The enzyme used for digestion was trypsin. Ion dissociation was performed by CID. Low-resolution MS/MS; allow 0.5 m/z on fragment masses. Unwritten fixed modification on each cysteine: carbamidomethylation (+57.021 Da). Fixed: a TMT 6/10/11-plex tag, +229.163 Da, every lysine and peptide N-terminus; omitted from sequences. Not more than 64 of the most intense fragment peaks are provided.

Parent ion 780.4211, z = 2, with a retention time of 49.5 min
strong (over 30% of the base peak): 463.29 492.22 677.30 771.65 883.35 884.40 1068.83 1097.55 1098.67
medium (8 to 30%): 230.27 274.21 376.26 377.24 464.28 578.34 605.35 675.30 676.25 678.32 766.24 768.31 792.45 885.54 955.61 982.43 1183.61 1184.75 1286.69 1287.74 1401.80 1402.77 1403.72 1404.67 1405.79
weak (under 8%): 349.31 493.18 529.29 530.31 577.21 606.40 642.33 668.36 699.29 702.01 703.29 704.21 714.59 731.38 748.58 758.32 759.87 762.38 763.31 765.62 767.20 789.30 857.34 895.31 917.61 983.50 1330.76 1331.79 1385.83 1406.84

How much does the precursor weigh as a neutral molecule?
1558.828 Da, which is the difference m/z − 1.00728 multiplied by 2.

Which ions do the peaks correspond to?
376.26 y1 +K, 463.29 y2 +S, 578.34 y3 +D, 677.30 y4 +V, 792.45 y5 +D, 955.61 y6 +Y, 1183.61 y8 +DL, 377.24 b1 +F, 492.22 b2 +D, 605.35 b3 +L, 768.31 b4 +Y, 883.35 b5 +D, 982.43 b6 +V, 1097.55 b7 +D, 349.31 a1, 577.21 a3, 771.65 parent-H2O++, 493.18 b2 iso1, 606.40 b3 iso1, 678.32 y4 iso1, 884.40 b5 iso1, 983.50 b6 iso1, 1098.67 b7 iso1

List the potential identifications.
* FDLYDVDSK, 99%

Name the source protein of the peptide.
Copine-5 (CPNE5, Q9HCH3), residues 94 to 102 (shared; other genes: 1).